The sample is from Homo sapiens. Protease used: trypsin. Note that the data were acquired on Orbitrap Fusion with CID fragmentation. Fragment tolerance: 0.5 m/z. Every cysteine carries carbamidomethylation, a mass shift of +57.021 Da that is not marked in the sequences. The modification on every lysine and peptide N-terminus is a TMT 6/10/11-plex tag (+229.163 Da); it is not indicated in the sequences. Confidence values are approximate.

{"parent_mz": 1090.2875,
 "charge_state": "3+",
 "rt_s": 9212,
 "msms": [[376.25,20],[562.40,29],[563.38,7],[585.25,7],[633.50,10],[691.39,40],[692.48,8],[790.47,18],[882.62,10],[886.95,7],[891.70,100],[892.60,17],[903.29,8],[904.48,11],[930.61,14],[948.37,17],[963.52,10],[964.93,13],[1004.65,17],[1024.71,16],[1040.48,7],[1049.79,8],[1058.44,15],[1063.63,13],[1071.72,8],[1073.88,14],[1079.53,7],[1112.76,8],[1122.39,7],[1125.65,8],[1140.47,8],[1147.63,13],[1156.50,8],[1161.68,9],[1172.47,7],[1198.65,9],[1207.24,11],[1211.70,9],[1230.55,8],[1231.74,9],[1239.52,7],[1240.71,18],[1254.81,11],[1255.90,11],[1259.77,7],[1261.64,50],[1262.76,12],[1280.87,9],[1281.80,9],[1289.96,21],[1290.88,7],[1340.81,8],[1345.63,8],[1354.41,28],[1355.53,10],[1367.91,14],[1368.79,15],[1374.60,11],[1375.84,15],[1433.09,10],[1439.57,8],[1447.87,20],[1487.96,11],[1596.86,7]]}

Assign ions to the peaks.
376.25 (y(1)), 562.40 (y(2)), 563.38 (y(2) iso1), 585.25 (b(3)), 691.39 (y(3)), 692.48 (y(3) iso1), 790.47 (y(4)), 882.62 (b(14)-H2O++), 891.70 (b(14)++), 948.37 (b(15)++), 1004.65 (b(16)++), 1024.71 (b(7)), 1063.63 (y(16)-H2O++), 1125.65 (b(8)), 1147.63 (y(7)), 1172.47 (y(18)++), 1254.81 (b(9)), 1261.64 (y(8)), 1262.76 (y(8) iso1), 1280.87 (b(21)-H2O++), 1289.96 (b(21)++), 1354.41 (b(22)++), 1367.91 (b(10)), 1368.79 (b(10) iso1), 1374.60 (y(9)), 1487.96 (y(10)), 1596.86 (b(12))

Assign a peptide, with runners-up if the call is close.
1. IIELLNVTELTQNALINDELVEWK (0.99)

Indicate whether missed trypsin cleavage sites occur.
None were missed.

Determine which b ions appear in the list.
b3, b7, b8, b9, b10, b12, b14, b15, b16, b21 and b22.